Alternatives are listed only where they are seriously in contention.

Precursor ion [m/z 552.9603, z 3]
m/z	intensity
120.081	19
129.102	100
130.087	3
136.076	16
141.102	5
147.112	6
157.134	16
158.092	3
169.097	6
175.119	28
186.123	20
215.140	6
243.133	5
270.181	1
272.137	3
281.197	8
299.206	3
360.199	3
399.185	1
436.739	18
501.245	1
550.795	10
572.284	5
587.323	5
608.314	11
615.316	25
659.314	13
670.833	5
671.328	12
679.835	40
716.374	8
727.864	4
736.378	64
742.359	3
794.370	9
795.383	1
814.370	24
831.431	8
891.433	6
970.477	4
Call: GKLEELDRENLANR
Reliability: almost certain
Alternative assignments: n/a
Mods: none
Monoisotopic mass: 1655.8591 Da
Precursor error: -0.0 ppm
Share of listed intensity explained: 54%
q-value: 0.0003
Observed mass: 1655.859 Da
Order not fixed by the main ion series: G1-K2, L6-D7, N10-L11, A12-N13
Peak assignments: 175.119 = y1; 360.199 = y3; 587.323 = y5; 716.374 = y6; 436.739 = y7 2+; 550.795 = y9 2+; 615.316 = y10 2+; 679.835 = y11 2+; 736.378 = y12 2+; 186.123 = b2; 299.206 = b3; 158.092 = y1-NH3; 272.137 = y2-NH3; 970.477 = y8-NH3; 670.833 = y11-H2O 2+; 671.328 = y11-NH3 2+; 727.864 = y12-NH3 2+; 169.097 = b2-NH3; 281.197 = b3-H2O; 141.102 = b3-H2O 2+; 215.140 = internal LE-CO; 243.133 = internal LE

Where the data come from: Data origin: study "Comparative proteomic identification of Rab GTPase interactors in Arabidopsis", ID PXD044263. Origin (species): Arabidopsis thaliana. Conditions of this sample: strain: Col-0; material: roots; treatment: naphthyl acetic acid; dose: 5 µM; time: 3 days after treatment (17 days growth); medium: 0.3x Murashige and Skoog, 1% sucrose, liquid; extract: anti-GFP co-immunoprecipitation of crosslinked microsomes. The peptides come from proteins digested with trypsin. Spectra from Q Exactive.